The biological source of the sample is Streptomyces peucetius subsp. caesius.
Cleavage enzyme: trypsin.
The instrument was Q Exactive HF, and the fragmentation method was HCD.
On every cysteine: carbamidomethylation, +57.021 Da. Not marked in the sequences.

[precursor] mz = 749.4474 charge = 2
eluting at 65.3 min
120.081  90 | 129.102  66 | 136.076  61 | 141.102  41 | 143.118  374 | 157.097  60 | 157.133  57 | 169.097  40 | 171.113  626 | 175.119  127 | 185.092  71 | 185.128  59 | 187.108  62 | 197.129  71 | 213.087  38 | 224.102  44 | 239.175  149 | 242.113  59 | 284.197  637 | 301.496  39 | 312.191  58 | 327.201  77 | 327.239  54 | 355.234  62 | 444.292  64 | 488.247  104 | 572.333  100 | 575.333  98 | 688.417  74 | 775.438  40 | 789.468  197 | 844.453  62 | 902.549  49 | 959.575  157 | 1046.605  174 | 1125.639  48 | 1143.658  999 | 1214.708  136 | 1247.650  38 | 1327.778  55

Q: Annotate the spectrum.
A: {"175.119": "y1", "444.292": "y4", "575.333": "y5", "688.417": "y6", "789.468": "y7", "902.549": "y8", "959.575": "y9", "1046.605": "y10", "1143.658": "y11", "572.333": "y11^2", "1327.778": "y13", "171.113": "b2", "284.197": "b3", "355.234": "b4", "1125.639": "y11-18", "143.118": "a2", "327.239": "a4", "141.102": "int AP-28", "157.097": "int PS-28", "157.133": "int LA-28", "169.097": "int AP", "185.092": "int PS", "185.128": "int LA", "224.102": "int PSG-18", "242.113": "int PSG"}

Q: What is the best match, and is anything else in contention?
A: AVLAPSGLTLMGLVR - almost certain, 99%

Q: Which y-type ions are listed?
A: y1, y4, y5, y6, y7, y8, y9, y10, y11 and y13.

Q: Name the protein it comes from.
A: DinB family protein (OGH68_05365, A0ABY6I4M1), residues 45 to 59.